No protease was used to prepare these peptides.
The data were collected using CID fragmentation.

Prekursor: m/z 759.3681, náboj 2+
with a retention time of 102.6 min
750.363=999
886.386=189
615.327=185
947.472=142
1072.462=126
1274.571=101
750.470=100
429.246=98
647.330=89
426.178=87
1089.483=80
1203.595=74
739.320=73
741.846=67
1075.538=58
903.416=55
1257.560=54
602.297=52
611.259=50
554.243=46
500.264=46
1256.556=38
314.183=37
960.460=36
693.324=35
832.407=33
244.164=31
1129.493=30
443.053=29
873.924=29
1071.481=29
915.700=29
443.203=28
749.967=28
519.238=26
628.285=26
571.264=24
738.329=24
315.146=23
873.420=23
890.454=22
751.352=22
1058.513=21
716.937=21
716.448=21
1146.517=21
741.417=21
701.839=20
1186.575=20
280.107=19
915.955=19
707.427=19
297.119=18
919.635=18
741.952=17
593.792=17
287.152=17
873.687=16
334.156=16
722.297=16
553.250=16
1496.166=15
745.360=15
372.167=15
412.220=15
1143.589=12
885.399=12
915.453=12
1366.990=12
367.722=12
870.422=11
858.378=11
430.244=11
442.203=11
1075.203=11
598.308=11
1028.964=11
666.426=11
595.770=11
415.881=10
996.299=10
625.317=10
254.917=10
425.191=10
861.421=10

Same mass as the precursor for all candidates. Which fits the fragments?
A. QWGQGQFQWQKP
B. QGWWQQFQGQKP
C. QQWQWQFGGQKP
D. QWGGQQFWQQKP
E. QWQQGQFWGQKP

E, which is QWQQGQFWGQKP.

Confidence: 99%
Peak annotations: y2 = 244.16, a2 = 287.15, internal GQK = 314.18, b2 = 315.15, internal FW = 334.16, internal WGQ = 372.17, y4-NH3 = 412.22, b3-H2O = 425.19, b3-NH3 = 426.18, y4 = 429.25, internal QQGQ = 442.20, b3 = 443.20, internal WGQK = 500.26, internal GQFW = 519.24, b4-H2O = 553.25, b4-NH3 = 554.24, b4 = 571.26, y10-NH3(2+) = 593.79, y5-NH3 = 598.31, y10(2+) = 602.30, b5-NH3 = 611.26, y5 = 615.33, b5 = 628.29, b11-NH3(2+) = 693.32, b11(2+) = 701.84, b6-H2O = 738.33, b6-NH3 = 739.32, y6-NH3 = 745.36, parent-H2O(2+) = 750.36, y7-NH3 = 873.42, b7-H2O = 885.40, b7-NH3 = 886.39, y7 = 890.45, b7 = 903.42, y8 = 947.47, y9-NH3 = 1058.51, b8-H2O = 1071.48, b8-NH3 = 1072.46, y9 = 1075.54, b8 = 1089.48, b9-NH3 = 1129.49, b9 = 1146.52, y10-NH3 = 1186.58, y10 = 1203.60, b10-H2O = 1256.56, b10-NH3 = 1257.56, b10 = 1274.57